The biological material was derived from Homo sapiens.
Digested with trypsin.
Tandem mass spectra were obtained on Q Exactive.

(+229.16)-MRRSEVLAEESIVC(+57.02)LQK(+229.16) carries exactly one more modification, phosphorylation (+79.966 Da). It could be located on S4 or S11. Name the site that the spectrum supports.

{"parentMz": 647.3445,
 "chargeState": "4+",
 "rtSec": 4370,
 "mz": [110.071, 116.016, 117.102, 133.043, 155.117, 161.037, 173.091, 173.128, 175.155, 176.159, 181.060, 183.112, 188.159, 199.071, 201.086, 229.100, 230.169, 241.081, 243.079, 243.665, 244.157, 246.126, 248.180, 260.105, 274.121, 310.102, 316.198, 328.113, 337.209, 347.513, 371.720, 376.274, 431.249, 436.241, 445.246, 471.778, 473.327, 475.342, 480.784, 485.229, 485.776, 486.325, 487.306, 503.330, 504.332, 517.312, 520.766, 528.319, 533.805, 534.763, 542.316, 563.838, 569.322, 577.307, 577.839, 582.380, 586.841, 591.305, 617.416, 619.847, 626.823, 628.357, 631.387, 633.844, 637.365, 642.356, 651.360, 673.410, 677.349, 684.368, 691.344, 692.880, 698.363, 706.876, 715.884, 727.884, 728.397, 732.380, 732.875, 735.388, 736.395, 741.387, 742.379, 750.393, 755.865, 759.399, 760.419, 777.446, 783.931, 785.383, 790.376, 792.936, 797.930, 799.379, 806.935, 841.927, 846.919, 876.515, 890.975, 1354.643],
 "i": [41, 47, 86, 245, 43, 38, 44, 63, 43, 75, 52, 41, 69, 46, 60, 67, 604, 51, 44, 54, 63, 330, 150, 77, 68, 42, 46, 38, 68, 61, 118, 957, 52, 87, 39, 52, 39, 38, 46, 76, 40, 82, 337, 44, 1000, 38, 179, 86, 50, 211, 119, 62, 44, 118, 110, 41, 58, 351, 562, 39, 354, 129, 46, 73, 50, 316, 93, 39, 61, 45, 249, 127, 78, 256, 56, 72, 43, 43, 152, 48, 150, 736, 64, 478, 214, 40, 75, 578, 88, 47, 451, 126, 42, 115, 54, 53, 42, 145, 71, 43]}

site: S4 | peptide: (+229.16)-MRRS(+79.97)EVLAEESIVC(+57.02)LQK(+229.16). S4 fits b7++ at 591.305, b8++ at 626.823 and b9++ at 691.344; the alternative, S11, fails to.

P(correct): 99%
Assigned peaks:
133.043,C(cam) immonium
173.091,int AE-CO
201.086,int AE
230.169,whole tag
244.157,y2-NH3++
246.126,int C(+57.02)L-CO
260.105,int VC(+57.02)
274.121,int C(+57.02)L
337.209,b3++
371.720,b4-H3PO4++
376.274,y1
436.241,b5-H3PO4++
485.229,b5++
485.776,b6-H3PO4++
486.325,y2-H2O
487.306,y2-NH3
504.332,y2
517.312,b2
534.763,b6++
542.316,b7-H3PO4++
577.839,b8-H3PO4++
591.305,b7++
617.416,y3
626.823,b8++
642.356,b9-H3PO4++
673.410,b3
691.344,b9++
706.876,b10-H3PO4++
750.393,b11-H3PO4++
755.865,b10++
760.419,y4-NH3
777.446,y4
790.376,b11-H2O++
799.379,b11++
806.935,b12-H3PO4++
846.919,b12-H2O++
876.515,y5